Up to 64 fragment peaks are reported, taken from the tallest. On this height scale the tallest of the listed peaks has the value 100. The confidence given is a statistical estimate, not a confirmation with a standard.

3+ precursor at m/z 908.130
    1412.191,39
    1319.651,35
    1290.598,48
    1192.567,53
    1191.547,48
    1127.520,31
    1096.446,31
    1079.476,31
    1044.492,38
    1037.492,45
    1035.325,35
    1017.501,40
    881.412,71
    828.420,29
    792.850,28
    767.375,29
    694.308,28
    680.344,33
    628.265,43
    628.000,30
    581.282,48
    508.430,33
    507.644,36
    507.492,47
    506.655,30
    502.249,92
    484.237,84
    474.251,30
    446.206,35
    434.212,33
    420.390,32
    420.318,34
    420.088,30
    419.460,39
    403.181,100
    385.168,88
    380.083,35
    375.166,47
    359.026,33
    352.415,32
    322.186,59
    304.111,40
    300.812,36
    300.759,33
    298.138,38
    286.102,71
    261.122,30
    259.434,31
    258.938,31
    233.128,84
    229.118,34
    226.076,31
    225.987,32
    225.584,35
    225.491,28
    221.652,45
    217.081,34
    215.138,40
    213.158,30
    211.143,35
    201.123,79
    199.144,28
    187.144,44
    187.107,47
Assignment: VLIKEEEYDSIIVFYNSVFMQR
Conf.: highly likely
Chemical formula: C126H192N28O37S; Share of listed intensity explained: 15%; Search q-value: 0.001; Protein match: Retinoblastoma-associated protein (RB1, P06400); Residues: 742-763; Taxon: Homo sapiens
Ion assignments: b2 213.158; y3 434.212; y4 581.282; y5 680.344; y6 767.375; y7 881.412; y8 1044.492; y9 1191.547; y10 1290.598; b11 1319.651

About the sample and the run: The sample was taken from Homo sapiens. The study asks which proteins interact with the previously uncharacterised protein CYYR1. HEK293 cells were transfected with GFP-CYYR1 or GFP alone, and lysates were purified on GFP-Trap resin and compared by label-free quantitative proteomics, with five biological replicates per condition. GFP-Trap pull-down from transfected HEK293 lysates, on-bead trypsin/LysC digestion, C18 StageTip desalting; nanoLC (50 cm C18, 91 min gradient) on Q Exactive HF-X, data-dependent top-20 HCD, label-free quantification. Sample conditions: strain: HEK293; material: cell lysate; extract: GFP-Trap affinity pull-down. Protein cleavage by trypsin. How were the spectra acquired? On Q Exactive HF-X, using HCD.